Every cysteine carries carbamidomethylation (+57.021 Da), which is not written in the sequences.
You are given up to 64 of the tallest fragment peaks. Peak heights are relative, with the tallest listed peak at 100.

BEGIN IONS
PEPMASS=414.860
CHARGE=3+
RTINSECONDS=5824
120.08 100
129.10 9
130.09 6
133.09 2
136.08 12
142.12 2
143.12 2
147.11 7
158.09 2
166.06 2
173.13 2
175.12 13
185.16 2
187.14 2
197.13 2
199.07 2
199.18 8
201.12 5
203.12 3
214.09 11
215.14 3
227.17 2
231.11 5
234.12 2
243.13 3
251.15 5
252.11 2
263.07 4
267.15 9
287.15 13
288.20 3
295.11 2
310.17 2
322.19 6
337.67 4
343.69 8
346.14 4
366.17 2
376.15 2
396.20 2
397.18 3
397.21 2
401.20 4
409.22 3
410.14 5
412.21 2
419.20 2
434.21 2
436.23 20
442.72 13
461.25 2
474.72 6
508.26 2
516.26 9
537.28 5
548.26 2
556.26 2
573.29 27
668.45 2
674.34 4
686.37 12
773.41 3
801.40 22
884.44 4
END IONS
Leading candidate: FFM(+15.99)DLHNFR 0.99
Molecular formula: C58H79N15O14S | Protein: Protein diaphanous homolog 1 (DIAPH1, O60610) | Precursor neutral mass: 1241.558 Da | Order not fixed by the main ion series: none
Identified fragments: 120.08: Imm-F, 573.29: y4, 801.40: y6, 436.23: y3, 287.15: y4^2, 442.72: y7-CH4SO^2, 175.12: y1, 686.37: y5, 516.26: y8-CH4SO^2, 267.15: a2, 343.69: y5^2, 322.19: y2, 474.72: y7^2, 251.15: internal LH, 410.14: internal FM(+15.99)D, 263.07: internal M(+15.99)D, 401.20: y6^2, 295.11: internal FM(+15.99), 366.17: internal DLH, 548.26: y8^2, 376.15: internal M(+15.99)DL, 158.09: y1-NH3, 419.20: y3-NH3, 556.26: y4-NH3, 252.11: internal HN

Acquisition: Sample species: Homo sapiens. Sample conditions: run type: fraction series; strain: HEK293; material: cells; dose: 250 µg peptide; fraction: 06. For these spectra the fragmentation method was HCD.